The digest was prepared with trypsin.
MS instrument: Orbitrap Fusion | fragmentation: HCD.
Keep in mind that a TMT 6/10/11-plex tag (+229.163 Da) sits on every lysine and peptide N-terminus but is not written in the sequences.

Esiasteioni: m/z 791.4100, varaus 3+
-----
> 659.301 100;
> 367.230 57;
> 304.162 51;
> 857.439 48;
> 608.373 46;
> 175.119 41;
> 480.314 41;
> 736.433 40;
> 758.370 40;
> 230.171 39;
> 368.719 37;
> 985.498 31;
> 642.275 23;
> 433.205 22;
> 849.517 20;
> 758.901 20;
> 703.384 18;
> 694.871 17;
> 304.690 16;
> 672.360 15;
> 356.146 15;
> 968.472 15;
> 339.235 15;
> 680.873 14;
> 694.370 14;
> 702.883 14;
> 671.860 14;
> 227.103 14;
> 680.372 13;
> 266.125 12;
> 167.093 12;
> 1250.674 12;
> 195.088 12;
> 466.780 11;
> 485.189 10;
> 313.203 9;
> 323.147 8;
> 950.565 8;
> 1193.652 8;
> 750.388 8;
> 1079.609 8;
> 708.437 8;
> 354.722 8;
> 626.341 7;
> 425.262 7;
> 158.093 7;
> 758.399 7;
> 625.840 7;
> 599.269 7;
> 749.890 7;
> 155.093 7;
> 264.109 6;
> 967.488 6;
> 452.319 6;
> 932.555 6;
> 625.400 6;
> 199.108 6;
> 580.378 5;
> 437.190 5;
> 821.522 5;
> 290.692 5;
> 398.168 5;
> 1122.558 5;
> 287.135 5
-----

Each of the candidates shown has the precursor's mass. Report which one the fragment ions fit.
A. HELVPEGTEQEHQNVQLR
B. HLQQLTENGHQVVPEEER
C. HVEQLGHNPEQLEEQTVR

Option B: HLQQLTENGHQVVPEEER. Compare the matched b and y ions: 4 for A, 23 for B and 3 for C.

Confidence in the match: confident, 99%
Labelled peaks: 158.093 (y1-NH3), 167.093 (int GH-CO), 175.119 (y1), 195.088 (int GH), 199.108 (int PE-CO), 227.103 (int PE), 230.171 (intact tag), 266.125 (int HQ), 287.135 (y2-NH3), 304.162 (y2), 304.690 (b3++), 323.147 (int GHQ), 339.235 (a1), 356.146 (int PEE), 367.230 (b1), 368.719 (b4++), 425.262 (b5++), 433.205 (y3), 437.190 (int NGHQ), 452.319 (a2), 466.780 (b6-H2O++), 480.314 (b2), 485.189 (int PEEE), 580.378 (a3), 608.373 (b3), 625.840 (b9++), 626.341 (b9++ isotope), 642.275 (y5-NH3), 659.301 (y5), 694.370 (b10++), 694.871 (b10++ isotope), 708.437 (a4), 736.433 (b4), 749.890 (b11-NH3++), 750.388 (b11-NH3++ isotope), 758.370 (y6), 758.399 (b11++), 821.522 (a5), 849.517 (b5), 857.439 (y7), 932.555 (b6-H2O), 950.565 (b6), 967.488 (y8-H2O), 968.472 (y8-NH3), 985.498 (y8), 1079.609 (b7), 1122.558 (y9), 1193.652 (b8), 1250.674 (b9)